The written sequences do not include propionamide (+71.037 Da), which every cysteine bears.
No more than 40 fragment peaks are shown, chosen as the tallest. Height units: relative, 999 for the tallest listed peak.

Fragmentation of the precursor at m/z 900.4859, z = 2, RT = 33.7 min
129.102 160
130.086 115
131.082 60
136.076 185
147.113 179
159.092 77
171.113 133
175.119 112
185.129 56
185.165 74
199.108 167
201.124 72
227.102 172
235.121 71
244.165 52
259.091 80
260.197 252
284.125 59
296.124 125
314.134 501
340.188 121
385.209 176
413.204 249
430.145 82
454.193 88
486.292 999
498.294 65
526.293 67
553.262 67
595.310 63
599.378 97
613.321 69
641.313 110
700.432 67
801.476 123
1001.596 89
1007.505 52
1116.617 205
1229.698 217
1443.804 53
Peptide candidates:
* SAPTDVLDSLTTIPELK	confident
Formula: C79H134N18O29
Monoisotopic mass: 1798.9564 Da
Intensity explained: 77%
Cleavages seen: 10 of 16
Source protein: Fermitin family homolog 3 (FERMT3, Q86UX7)
Location: 337-353
Species: Homo sapiens
Neutral mass: 1798.957 Da
Peptide ends: one end was not made by the enzyme
Fragment assignments: y1-H2O = 129.102, y1-NH3 = 130.086, a2 = 131.082, y1 = 147.113, internal-PT-CO = 171.113, internal-PT = 199.108, internal-SL = 201.124, internal-PE = 227.102, y2 = 260.197, internal-PTD-H2O = 296.124, internal-PTD = 314.134, internal-IPE = 340.188, internal-PTDV = 413.204, b5-H2O = 454.193, y4 = 486.292, b6-H2O = 553.262, y5 = 599.378, internal-PTDVLD = 641.313, y6 = 700.432, y7 = 801.476, y9 = 1001.596, y10 = 1116.617, y11 = 1229.698, y13 = 1443.804

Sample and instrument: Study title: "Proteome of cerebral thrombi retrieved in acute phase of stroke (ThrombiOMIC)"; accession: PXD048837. This one is from Homo sapiens. Sample conditions: material: cerebral thrombus; clinical group: acute ischemic stroke with large vessel occlusion; treatment: mechanical thrombectomy; extract: gel portion 130-40 kDa, in-gel tryptic digest. Cleavage enzyme: trypsin. Spectra from Q Exactive, fragmentation method HCD.